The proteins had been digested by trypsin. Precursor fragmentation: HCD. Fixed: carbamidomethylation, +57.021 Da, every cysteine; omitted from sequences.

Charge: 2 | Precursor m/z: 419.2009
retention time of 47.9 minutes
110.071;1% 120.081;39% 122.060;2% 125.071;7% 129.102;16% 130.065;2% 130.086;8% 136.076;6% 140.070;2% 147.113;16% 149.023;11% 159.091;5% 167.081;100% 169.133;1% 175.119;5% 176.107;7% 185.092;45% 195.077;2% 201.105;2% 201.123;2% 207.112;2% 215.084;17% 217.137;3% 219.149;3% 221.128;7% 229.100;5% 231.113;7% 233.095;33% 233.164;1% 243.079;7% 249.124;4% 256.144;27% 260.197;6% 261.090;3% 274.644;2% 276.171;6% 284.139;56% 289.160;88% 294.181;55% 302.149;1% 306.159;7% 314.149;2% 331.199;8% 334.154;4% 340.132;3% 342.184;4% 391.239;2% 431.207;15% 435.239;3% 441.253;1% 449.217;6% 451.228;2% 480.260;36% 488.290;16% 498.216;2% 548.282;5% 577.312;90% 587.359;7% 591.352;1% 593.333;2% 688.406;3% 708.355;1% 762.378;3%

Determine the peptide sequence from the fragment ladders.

Precursor neutral mass is 836.387 Da (m/z 419.2009, charge state 2+).

The y ions, taken from the C-terminus, build up from water plus a proton (19.018):
y1 147.113: +128.095 = K
y2 294.181: +147.068 = F
y3 480.260: +186.079 = W
y4 577.312: +97.052 = P
y5 708.355: +131.043 = M
From the last y ion to the intact peptide (MH+): 129.04 = E

The peptide EMPWFK is the match, with a theoretical mass of 836.389 Da.

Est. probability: 0.99
Fragment ions: 577.312 [y4], 289.160 [y4(2+)], 284.139 [int. PW], 294.181 [y2], 120.081 [immonium F], 480.260 [y3], 233.095 [a2], 256.144 [int. PW-CO], 147.113 [y1], 129.102 [y1-H2O], 431.207 [int. PWF], 130.086 [y1-NH3], 306.159 [int. WF-CO], 243.079 [b2-H2O], 276.171 [y2-H2O], 229.100 [int. MP], 159.091 [immonium W], 334.154 [int. WF], 340.132 [b3-H2O], 261.090 [b2], 201.105 [int. MP-CO], 708.355 [y5]